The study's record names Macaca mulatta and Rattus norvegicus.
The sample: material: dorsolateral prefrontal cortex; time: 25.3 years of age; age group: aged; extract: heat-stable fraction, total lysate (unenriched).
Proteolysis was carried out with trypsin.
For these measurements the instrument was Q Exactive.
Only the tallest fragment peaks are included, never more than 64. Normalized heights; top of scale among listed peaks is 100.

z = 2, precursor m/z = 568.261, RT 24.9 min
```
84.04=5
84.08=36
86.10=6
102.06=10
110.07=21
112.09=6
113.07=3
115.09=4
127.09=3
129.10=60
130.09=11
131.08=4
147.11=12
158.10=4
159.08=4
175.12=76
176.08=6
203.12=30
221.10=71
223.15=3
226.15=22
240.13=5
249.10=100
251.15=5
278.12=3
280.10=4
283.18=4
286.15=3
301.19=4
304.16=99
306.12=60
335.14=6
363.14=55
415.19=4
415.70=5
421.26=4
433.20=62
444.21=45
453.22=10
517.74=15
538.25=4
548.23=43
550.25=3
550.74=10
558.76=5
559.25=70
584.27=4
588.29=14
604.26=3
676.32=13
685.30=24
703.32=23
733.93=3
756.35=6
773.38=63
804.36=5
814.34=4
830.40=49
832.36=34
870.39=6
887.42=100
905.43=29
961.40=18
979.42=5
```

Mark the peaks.
175.12 is y1+; 304.16 is y2+; 433.20 is y3+; 548.23 is y4+; 676.32 is y5+; 773.38 is y6+; 830.40 is y7+; 415.70 is y7++; 887.42 is y8+; 444.21 is y8++; 249.10 is b2+; 306.12 is b3+; 363.14 is b4+; 588.29 is b6+; 703.32 is b7+; 832.36 is b8+; 961.40 is b9+; 286.15 is y2-H2O+; 415.19 is y3-H2O+; 756.35 is y6-NH3+; 870.39 is y8-NH3+; 685.30 is b7-H2O+; 814.34 is b8-H2O+; 84.04 is a1+; 221.10 is a2+; 278.12 is a3+; 335.14 is a4+; 804.36 is a8+; 559.25 is precursor-H2O++; 226.15 is internal PK; 283.18 is internal GPK; 84.08 is K-NH3 immonium; 102.06 is E immonium; 110.07 is H immonium; 112.09 is R-NH3 immonium

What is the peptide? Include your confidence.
{"[-17.0265]-QHGGPKDEER": 0.99}

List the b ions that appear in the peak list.
b2, b3, b4, b6, b7, b8 and b9.

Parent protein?
Superoxide dismutase [Cu-Zn] (SOD1, Q8HXQ0, Macaca mulatta), residues 71 to 80 (not unique: other genes encoding it, 1).